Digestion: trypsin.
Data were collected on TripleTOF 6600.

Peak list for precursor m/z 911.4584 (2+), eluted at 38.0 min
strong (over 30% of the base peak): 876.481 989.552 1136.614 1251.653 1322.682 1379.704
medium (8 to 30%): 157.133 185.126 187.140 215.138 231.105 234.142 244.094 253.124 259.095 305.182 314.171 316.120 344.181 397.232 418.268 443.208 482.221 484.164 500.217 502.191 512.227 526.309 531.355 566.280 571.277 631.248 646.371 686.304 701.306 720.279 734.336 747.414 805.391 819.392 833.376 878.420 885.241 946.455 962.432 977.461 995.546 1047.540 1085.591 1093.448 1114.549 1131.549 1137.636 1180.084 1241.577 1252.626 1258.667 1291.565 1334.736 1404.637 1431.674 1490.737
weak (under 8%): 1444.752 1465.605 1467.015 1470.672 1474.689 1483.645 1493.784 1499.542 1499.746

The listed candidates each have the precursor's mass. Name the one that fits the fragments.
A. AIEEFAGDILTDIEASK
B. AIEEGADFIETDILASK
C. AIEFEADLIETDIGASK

Candidate B. The b and y ions that match come to 11 for A, 22 for B and 6 for C.

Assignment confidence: high
Fragment annotation:
a2	157.133
b2	185.126
y2	234.142
int. GAD	244.094
y3	305.182
b3	314.171
int. IET	344.181
y4	418.268
b4	443.208
b5-H2O	482.221
y5	531.355
b6	571.277
y6	646.371
b7	686.304
y7	747.414
y15++	819.392
b8	833.376
y8	876.481
b9	946.455
y9	989.552
y10	1136.614
y11	1251.653
b12	1291.565
y12	1322.682
y13	1379.704
b13	1404.637
y14-H2O	1490.737
b14-H2O	1499.746